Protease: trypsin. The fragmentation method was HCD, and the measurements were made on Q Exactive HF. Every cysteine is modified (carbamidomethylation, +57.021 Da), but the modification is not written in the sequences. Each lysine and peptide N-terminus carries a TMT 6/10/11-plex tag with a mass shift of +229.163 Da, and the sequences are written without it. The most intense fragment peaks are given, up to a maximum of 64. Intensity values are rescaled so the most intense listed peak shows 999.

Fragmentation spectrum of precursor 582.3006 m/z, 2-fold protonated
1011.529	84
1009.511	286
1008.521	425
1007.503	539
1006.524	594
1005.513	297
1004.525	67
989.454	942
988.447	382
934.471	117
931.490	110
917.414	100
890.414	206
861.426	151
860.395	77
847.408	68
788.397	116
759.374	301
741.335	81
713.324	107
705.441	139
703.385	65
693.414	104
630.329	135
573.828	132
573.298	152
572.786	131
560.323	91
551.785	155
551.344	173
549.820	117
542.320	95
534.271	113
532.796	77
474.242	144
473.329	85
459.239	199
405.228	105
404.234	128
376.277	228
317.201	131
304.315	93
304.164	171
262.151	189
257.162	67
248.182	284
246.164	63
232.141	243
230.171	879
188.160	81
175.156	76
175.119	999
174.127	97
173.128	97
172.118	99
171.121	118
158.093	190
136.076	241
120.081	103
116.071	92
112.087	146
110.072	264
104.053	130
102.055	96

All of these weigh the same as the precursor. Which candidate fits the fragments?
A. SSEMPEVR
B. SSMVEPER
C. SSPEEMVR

Answer: C, SSPEEMVR.

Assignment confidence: 98%
Explained peaks:
102.055	imm E
104.053	imm M
112.087	imm R-17
158.093	y(1)-17
175.119	y(1)
230.171	cleaved tag
257.162	y(2)-17
317.201	b(1)
404.234	b(2)
405.228	y(3)
534.271	y(4)
573.298	precursor-18^2
630.329	b(4)
759.374	b(5)
847.408	y(7)
890.414	b(6)